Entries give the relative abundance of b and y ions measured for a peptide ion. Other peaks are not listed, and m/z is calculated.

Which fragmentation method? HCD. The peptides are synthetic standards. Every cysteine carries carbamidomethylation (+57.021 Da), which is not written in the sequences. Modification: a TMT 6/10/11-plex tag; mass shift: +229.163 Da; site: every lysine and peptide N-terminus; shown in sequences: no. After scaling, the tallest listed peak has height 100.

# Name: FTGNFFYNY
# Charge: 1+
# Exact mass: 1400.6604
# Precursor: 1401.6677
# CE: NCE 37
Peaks
m=296.124 i=2 y2
m=377.239 i=42 b1
m=478.286 i=25 b2
m=535.308 i=26 b3
m=649.351 i=100 b4
m=796.419 i=48 b5
m=943.488 i=20 b6
m=1106.551 i=4 b7
m=1220.594 i=2 b8
END

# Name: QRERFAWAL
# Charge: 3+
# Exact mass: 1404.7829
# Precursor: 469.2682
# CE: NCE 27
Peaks
m=120.081 i=3 imm F
m=132.102 i=87 y1
m=203.139 i=30 y2
m=257.669 i=14 b2^2
m=322.190 i=13 b3^2
m=400.240 i=14 b4^2
m=473.775 i=4 b5^2
m=509.293 i=22 b6^2
m=602.333 i=67 b7^2
m=637.851 i=100 b8^2
m=763.425 i=6 y6
m=892.468 i=4 y7
END

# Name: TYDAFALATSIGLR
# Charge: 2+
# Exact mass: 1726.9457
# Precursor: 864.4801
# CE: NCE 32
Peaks
m=175.119 i=36 y1
m=288.203 i=2 y2
m=331.218 i=41 b1
m=345.224 i=7 y3
m=458.309 i=5 y4
m=494.281 i=15 b2
m=545.341 i=5 y5
m=609.308 i=100 b3
m=646.388 i=7 y6
m=680.345 i=19 b4
m=717.425 i=12 y7
m=827.414 i=17 b5
m=830.509 i=10 y8
m=898.451 i=23 b6
m=901.547 i=13 y9
m=1011.535 i=12 b7
m=1048.615 i=8 y10
m=1082.572 i=7 b8
m=1119.652 i=37 y11
m=1183.620 i=3 b9
m=1234.679 i=9 y12
m=1270.652 i=1 b10
m=1397.742 i=8 y13
m=1553.841 i=1 b13
END

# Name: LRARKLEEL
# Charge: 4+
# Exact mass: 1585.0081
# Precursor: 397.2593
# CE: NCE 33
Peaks
m=132.102 i=100 y1
m=242.836 i=17 b4^3
m=250.181 i=46 b2^2
m=285.700 i=4 b3^2
m=343.254 i=12 b1
m=361.922 i=21 b5^3
m=363.750 i=8 b4^2
m=399.617 i=21 b6^3
m=415.261 i=17 y8^3
m=442.631 i=83 b7^3
m=485.645 i=83 b8^3
m=499.355 i=4 b2
m=544.337 i=25 y7^2
END

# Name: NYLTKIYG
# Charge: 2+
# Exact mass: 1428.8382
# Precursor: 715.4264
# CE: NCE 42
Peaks
m=344.213 i=100 b1
m=507.276 i=94 b2
m=539.837 i=60 b5^2
m=543.823 i=3 y7^2
m=596.379 i=20 b6^2
m=620.361 i=58 b3
m=677.910 i=4 b7^2
m=709.445 i=23 y4
m=721.408 i=40 b4
m=810.492 i=30 y5
m=923.576 i=26 y6
m=1086.640 i=18 y7
END

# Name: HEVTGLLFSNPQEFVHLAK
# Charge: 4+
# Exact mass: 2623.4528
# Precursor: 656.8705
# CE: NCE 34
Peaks
m=248.639 i=3 b2^2
m=298.174 i=4 b3^2
m=348.698 i=6 b4^2
m=349.232 i=6 y4^2
m=367.229 i=8 b1
m=376.276 i=18 y1
m=377.208 i=75 b5^2
m=398.766 i=2 y5^2
m=433.254 i=17 y9^3
m=433.750 i=49 b6^2
m=447.313 i=41 y2
m=472.300 i=2 y6^2
m=490.292 i=19 b7^2
m=496.272 i=16 b2
m=536.821 i=6 y7^2
m=560.397 i=28 y3
m=563.827 i=3 b8^2
m=595.340 i=13 b3
m=600.851 i=4 y8^2
m=607.343 i=1 b9^2
m=649.377 i=100 y9^2
m=696.388 i=7 b4
m=697.456 i=42 y4
m=706.398 i=21 y10^2
m=749.914 i=40 y11^2
m=750.402 i=30 b18^3
m=753.409 i=56 b5
m=796.524 i=13 y5
m=823.449 i=39 y12^2
m=866.493 i=61 b6
m=879.991 i=11 y13^2
m=943.593 i=9 y6
m=979.577 i=24 b7
m=1072.635 i=7 y7
m=1126.646 i=3 b8
m=1200.694 i=2 y8
m=1297.747 i=3 y9
m=1327.721 i=2 b10
END

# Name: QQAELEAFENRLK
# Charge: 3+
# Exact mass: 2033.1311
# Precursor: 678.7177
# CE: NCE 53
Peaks
m=120.081 i=100 imm F
m=358.229 i=79 b1
m=376.276 i=55 y1
m=380.256 i=5 y4^2
m=486.287 i=80 b2
m=489.360 i=27 y2
m=557.324 i=48 b3
m=645.461 i=3 y3
m=686.367 i=75 b4
m=759.504 i=6 y4
m=799.451 i=17 b5
m=928.494 i=12 b6
m=999.531 i=2 b7
m=1106.652 i=3 y7
END

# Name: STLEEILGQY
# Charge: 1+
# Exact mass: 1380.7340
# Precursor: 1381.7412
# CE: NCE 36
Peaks
m=317.202 i=8 b1
m=418.250 i=19 b2
m=531.334 i=16 b3
m=660.377 i=47 b4
m=789.419 i=100 b5
m=902.503 i=27 b6
m=1015.587 i=7 b7
m=1072.609 i=5 b8
END

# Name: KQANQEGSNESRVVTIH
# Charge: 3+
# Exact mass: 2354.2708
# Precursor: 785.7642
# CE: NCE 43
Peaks
m=156.077 i=100 y1
m=269.161 i=8 y2
m=294.218 i=7 b1^2
m=358.247 i=13 b2^2
m=370.208 i=4 y3
m=393.766 i=10 b3^2
m=450.787 i=15 b4^2
m=514.816 i=10 b5^2
m=579.338 i=12 b6^2
m=587.428 i=11 b1
m=607.848 i=6 b7^2
m=651.364 i=4 b8^2
m=708.386 i=7 b9^2
m=715.487 i=5 b2
m=772.907 i=7 b10^2
m=811.478 i=8 y7
m=816.423 i=5 b11^2
m=894.474 i=3 b12^2
m=900.567 i=6 b4
m=993.542 i=3 b14^2
m=1028.625 i=3 b5
m=1044.066 i=4 b15^2
m=1100.608 i=3 b16^2
m=1157.668 i=3 b6
m=1198.617 i=6 y11
m=1327.660 i=3 y12
m=1455.719 i=2 y13
END

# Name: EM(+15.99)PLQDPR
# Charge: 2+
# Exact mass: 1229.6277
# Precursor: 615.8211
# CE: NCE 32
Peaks
m=175.119 i=4 y1
m=272.172 i=100 y2
m=359.213 i=2 b1
m=506.248 i=3 b2
m=959.471 i=38 b6
END

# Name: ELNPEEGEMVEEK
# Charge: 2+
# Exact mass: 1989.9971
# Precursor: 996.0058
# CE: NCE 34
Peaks
m=359.213 i=78 b1
m=376.276 i=43 y1
m=472.297 i=56 b2
m=505.318 i=36 y2
m=586.340 i=100 b3
m=634.361 i=43 y3
m=703.340 i=6 y10^2
m=733.429 i=10 y4
m=812.435 i=17 b5
m=864.470 i=24 y5
m=941.478 i=8 b6
m=1050.534 i=38 y7
m=1127.542 i=21 b8
m=1179.576 i=22 y8
m=1258.582 i=16 b9
m=1357.651 i=6 b10
m=1405.672 i=68 y10
m=1486.693 i=6 b11
m=1519.715 i=17 y11
m=1632.799 i=6 y12
END

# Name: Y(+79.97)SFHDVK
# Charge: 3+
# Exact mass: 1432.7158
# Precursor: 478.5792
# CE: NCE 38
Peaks
m=364.219 i=29 y4^2
m=376.276 i=93 y1
m=422.683 i=31 b4^2
m=437.753 i=2 y5^2
m=475.344 i=100 y2
m=480.197 i=66 b5^2
m=529.731 i=4 b6^2
m=560.232 i=2 b2
m=590.371 i=100 y3
m=707.300 i=10 b3
m=727.430 i=7 y4
m=844.359 i=1 b4
m=959.386 i=5 b5
END

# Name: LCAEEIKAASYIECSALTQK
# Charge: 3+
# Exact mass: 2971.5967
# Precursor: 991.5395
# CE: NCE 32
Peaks
m=343.254 i=67 b1
m=376.276 i=100 y1
m=503.285 i=17 b2
m=504.334 i=33 y2
m=605.382 i=67 y3
m=651.878 i=33 b7^2
m=687.397 i=33 b8^2
m=703.365 i=17 b4
m=718.466 i=33 y4
m=722.915 i=50 b9^2
m=766.431 i=50 b10^2
m=789.503 i=33 y5
m=847.963 i=67 b11^2
m=876.535 i=33 y6
m=904.505 i=50 b12^2
m=969.026 i=67 b13^2
m=1036.566 i=33 y7
m=1049.042 i=17 b14^2
m=1092.558 i=33 b15^2
m=1128.076 i=17 b16^2
m=1165.608 i=50 y8
m=1184.618 i=33 b17^2
m=1235.667 i=33 y18^2
m=1278.693 i=17 y9
m=1315.682 i=17 y19^2
END

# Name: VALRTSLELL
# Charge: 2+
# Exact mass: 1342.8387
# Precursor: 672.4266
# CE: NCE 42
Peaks
m=132.102 i=7 y1
m=245.186 i=11 y2
m=329.239 i=100 b1
m=385.758 i=2 b5^2
m=429.274 i=7 b6^2
m=485.816 i=8 b7^2
m=513.360 i=14 b3
m=550.337 i=50 b8^2
m=606.879 i=8 b9^2
m=669.461 i=1 b4
m=770.509 i=1 b5
m=831.493 i=3 y7
m=857.541 i=2 b6
m=944.578 i=5 y8
m=970.625 i=1 b7
m=1015.615 i=12 y9
m=1099.667 i=7 b8
END